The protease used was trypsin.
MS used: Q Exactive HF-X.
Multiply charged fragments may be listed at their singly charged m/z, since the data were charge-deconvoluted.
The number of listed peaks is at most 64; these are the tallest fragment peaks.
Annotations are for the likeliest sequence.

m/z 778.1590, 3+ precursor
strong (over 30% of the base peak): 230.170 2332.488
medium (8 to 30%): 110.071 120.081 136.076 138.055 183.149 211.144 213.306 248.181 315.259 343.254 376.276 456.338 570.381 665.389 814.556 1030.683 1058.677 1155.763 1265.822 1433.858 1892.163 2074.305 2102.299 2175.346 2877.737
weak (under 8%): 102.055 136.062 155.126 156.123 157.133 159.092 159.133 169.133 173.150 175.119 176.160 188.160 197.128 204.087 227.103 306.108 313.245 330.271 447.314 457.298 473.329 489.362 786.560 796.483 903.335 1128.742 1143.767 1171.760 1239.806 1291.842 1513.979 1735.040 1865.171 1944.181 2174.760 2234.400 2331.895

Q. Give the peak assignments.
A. {"343.254": "b1", "457.298": "b2", "814.556": "b3", "1058.677": "b5", "1171.760": "b6", "1433.858": "b8", "1892.163": "b10", "2102.299": "b12", "315.259": "a1", "786.560": "a3", "1030.683": "a5", "1143.767": "a6", "2074.305": "a12", "120.081": "Imm-F", "230.170": "intact tag"}

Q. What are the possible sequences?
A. [TMT6plex]-LNK[TMT6plex]PFLFDTK[TMT6plex]PLIV (confident)

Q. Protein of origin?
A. Calnexin (CANX, P27824), residues 135 to 148.